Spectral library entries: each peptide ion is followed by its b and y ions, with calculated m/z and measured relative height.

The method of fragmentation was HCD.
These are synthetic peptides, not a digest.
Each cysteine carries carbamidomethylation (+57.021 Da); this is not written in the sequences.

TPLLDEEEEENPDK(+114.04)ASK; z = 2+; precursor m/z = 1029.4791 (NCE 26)
199.11 220 b2
234.14 220 y2
305.18 480 y3
312.19 589 b3
425.28 430 b4
540.30 529 b5
547.32 330 y4
669.35 370 b6
759.40 999 y6
798.39 240 b7
873.44 689 y7
873.89 360 y14²⁺
927.43 310 b8
930.43 330 y15²⁺
978.96 490 y16²⁺
1002.49 559 y8
1056.47 340 b9
1131.53 519 y9
1185.52 420 b10
1260.57 609 y10
1299.56 659 b11
1389.61 420 y11
1518.66 420 y12
1633.68 589 y13

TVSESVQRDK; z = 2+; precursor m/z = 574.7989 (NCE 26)
147.11 70 y1
201.12 659 b2
288.16 100 b3
417.20 70 b4
418.24 60 y3
444.23 20 b8²⁺
474.74 170 y8²⁺
504.23 10 b5
524.28 50 y9²⁺
546.30 130 y4
645.37 80 y5
732.40 410 y6
861.44 140 y7
948.47 999 y8

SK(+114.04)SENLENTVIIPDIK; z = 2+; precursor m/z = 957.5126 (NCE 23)
147.11 20 y1
260.20 130 y2
330.18 120 b2
375.22 10 y3
417.21 40 b3
472.28 999 y4
546.25 40 b4
585.36 290 y5
660.29 40 b5
698.44 140 y6
773.38 80 b6
797.51 40 y7
884.46 30 b15²⁺
898.56 30 y8
902.42 60 b7
914.00 10 y15²⁺
1012.60 80 y9
1016.46 30 b8
1117.51 40 b9
1141.65 120 y10
1216.58 110 b10
1254.73 40 y11
1329.66 210 b11
1368.77 50 y12
1442.75 529 b12
1497.82 30 y13
1584.85 120 y14
1654.83 50 b14